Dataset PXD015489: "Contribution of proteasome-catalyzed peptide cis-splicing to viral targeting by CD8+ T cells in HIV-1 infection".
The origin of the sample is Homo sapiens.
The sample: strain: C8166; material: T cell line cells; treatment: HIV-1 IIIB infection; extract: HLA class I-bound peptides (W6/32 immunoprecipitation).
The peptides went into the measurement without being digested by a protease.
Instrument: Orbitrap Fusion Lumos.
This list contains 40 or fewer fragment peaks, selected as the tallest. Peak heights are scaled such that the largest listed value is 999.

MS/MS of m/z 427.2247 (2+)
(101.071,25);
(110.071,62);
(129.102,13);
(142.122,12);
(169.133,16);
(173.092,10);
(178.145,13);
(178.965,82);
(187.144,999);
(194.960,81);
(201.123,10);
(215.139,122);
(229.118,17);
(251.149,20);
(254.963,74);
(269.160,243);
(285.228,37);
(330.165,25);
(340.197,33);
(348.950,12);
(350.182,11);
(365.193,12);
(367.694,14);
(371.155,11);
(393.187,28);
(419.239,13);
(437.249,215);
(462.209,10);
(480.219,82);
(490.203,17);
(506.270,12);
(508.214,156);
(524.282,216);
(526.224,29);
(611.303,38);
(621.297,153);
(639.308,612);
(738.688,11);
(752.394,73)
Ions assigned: 269.160 is y2 +HL, 340.197 is y3 +A, 437.249 is y4 +P, 524.282 is y5 +S, 639.308 is y6 +D, 752.394 is y7 +L, 215.139 is b2 +TL, 330.165 is b3 +D, 251.149 is y2-18, 419.239 is y4-18, 506.270 is y5-18, 621.297 is y6-18, 367.694 is y7-18^2+, 187.144 is a2, 201.123 is internal-LD-28, 229.118 is internal-LD, 371.155 is internal-DSPA, 393.187 is internal-SPAH, 110.071 is imm H
Match: TLDSPAHL (99%)
Calculated monoisotopic mass: 852.4341 Da
Precursor error: +0.8 ppm
Intensity explained: 79%
Backbone bonds with an ion: 6 of 7
Stretches of unproven order: H7-L8